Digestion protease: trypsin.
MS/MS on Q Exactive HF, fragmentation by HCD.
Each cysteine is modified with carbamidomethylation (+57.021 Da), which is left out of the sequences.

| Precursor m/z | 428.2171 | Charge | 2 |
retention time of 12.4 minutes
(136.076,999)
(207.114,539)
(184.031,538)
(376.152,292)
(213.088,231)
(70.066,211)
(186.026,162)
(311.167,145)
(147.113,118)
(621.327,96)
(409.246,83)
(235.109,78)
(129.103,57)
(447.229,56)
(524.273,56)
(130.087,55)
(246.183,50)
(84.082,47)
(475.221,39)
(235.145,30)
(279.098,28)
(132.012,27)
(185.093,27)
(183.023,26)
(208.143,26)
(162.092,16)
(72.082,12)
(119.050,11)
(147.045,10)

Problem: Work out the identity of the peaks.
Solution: 136.076 imm. Y, 207.114 a2, 376.152 internal-PDY, 213.088 internal-PD, 70.066 imm. P, 311.167 y5(2+), 147.113 y1, 621.327 y5, 409.246 y3, 235.109 b2, 129.103 y1-H2O, 524.273 y4, 130.087 y1-NH3, 246.183 y2, 84.082 imm. K-NH3, 475.221 internal-PDYV, 279.098 internal-DY, 185.093 internal-PD-CO, 72.082 imm. V

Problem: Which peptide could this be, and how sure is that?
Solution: YAPDYVK
ID confidence: 99%